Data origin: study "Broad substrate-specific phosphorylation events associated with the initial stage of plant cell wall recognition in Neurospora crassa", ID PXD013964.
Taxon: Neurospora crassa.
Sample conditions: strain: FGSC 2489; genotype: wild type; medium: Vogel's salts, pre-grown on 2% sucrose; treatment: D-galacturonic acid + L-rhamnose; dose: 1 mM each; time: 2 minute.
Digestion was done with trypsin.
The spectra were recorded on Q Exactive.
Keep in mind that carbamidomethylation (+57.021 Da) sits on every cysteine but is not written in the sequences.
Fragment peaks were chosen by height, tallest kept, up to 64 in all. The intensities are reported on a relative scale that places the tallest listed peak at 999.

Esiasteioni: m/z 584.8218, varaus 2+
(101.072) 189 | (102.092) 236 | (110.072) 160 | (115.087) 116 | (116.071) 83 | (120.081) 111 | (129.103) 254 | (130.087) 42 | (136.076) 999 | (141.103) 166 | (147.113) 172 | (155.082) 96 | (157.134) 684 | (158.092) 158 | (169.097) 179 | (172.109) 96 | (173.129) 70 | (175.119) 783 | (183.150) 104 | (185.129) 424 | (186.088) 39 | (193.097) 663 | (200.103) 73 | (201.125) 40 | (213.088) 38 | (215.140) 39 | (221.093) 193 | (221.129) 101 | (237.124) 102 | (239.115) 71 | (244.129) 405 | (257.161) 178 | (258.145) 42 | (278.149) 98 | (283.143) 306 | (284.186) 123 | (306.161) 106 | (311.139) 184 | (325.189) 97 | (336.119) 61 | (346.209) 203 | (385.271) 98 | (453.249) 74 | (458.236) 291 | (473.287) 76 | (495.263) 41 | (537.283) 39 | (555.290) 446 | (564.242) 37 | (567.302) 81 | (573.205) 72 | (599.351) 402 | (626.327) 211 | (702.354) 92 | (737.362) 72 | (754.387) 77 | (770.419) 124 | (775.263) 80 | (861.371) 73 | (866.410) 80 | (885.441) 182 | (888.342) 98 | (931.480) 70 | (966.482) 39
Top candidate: ALVDGNPGVAQK, probability 99%
Modifications: none; Formula: C50H85N15O17; Theoretical neutral mass: 1167.6248 Da; Error: +3.6 ppm; Matched intensity: 28%; Backbone bonds with an ion: 6 of 11; Source protein: N-acetylgalactosaminide beta-1,3-galactosyltransferase (NCU02191, Q7S4C9); Species: Neurospora crassa; Precursor neutral mass: 1167.629 Da
Assigned peaks: 147.113 y1 +K | 346.209 y3 +AQ | 599.351 y6 +PGV | 770.419 y8 +GN | 885.441 y9 +D | 185.129 b2 +AL | 129.103 y1-H2O | 130.087 y1-NH3 | 257.161 y2-H2O | 258.145 y2-NH3 | 157.134 a2 | 325.189 int. PGVA | 453.249 int. PGVAQ | 101.072 Imm-Q